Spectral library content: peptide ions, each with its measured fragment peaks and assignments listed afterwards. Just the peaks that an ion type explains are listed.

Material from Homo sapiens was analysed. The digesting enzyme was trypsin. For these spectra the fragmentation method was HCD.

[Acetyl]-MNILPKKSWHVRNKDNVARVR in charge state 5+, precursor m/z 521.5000
- 110.072(8) <Imm-H>
- 146.064(49) <a1>
- 174.059(33) <b1>
- 175.120(18) <y1>
- 288.101(17) <b2>
- 357.723(20) <y6^2+>
- 401.186(5) <b3>
- 415.236(17) <y7^2+>
- 518.088(8) <precursor-17^5+>
- 550.644(8) <y13^3+>
- 579.656(10) <y14^3+>
- 593.316(7) <b5-18>
- 622.354(17) <y15^3+>
- 622.685(27) <y15^3+ 13C>
- 665.054(19) <y16^3+>
- 697.401(100) <y17^3+>
- 735.098(22) <y18^3+>
Certainty: 0.90

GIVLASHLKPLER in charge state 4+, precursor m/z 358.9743
- 110.073(5) <Imm-H>
- 143.119(100) <a2>
- 157.135(4) <int(LA-28)>
- 171.114(16) <b2>
- 175.120(10) <y1>
- 185.132(3) <int(LA)>
- 185.166(60) <int(IV-28)>
- 213.161(16) <int(IV)>
- 223.156(2) <int(HL-28)>
- 225.100(5) <int(SH)>
- 242.188(1) <a3>
- 251.152(5) <int(HL)>
- 257.655(2) <y4^2+>
- 270.183(2) <b3>
- 278.127(4) <int(ASH-18)>
- 296.138(14) <int(ASH)>
- 304.164(2) <y2>
- 338.184(3) <int(SHL)>
- 379.248(1) <int(HLK)>
- 388.569(1) <y10^3+>
- 409.223(14) <int(LASH)>
- 417.250(2) <y3>
- 446.776(7) <y7^2+>
- 466.279(1) <int(SHLK)>
- 490.291(7) <y8^2+>
- 514.303(39) <y4>
- 516.805(3) <y9-18^2+>
- 525.811(38) <y9^2+>
- 582.353(19) <y10^2+>
- 642.398(23) <y5>
- 755.483(18) <y6>
Certainty: 0.99

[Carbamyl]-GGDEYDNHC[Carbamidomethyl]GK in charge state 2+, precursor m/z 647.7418
- 129.102(90) <y1-18>
- 130.086(14) <y1-17>
- 136.076(39) <Imm-Y>
- 147.113(36) <y1>
- 158.056(26) <b2>
- 204.134(43) <y2>
- 245.088(17) <a3>
- 273.083(58) <b3>
- 302.098(25) <int(GDE)>
- 347.139(9) <y3-17>
- 357.140(18) <y6-17^2+>
- 364.165(100) <y3>
- 365.650(8) <y6^2+>
- 367.135(13) <int(DNH)>
- 402.125(18) <b4>
- 412.139(10) <int(NHC[Carbamidomethyl])>
- 447.182(32) <y7^2+>
- 501.223(59) <y4>
- 502.697(31) <y8-18^2+>
- 511.704(12) <y8^2+>
- 527.166(16) <int(DNHC[Carbamidomethyl])>
- 530.202(9) <int(YDNH)>
- 597.729(9) <y10^2+>
- 598.238(15) <y5-17>
- 615.267(59) <y5>
- 712.285(12) <y6-18>
- 713.266(24) <y6-17>
- 730.294(90) <y6>
- 875.351(8) <y7-18>
- 876.339(21) <y7-17>
- 893.357(87) <y7>
- 1004.390(17) <y8-18>
- 1022.401(26) <y8>
Certainty: 0.99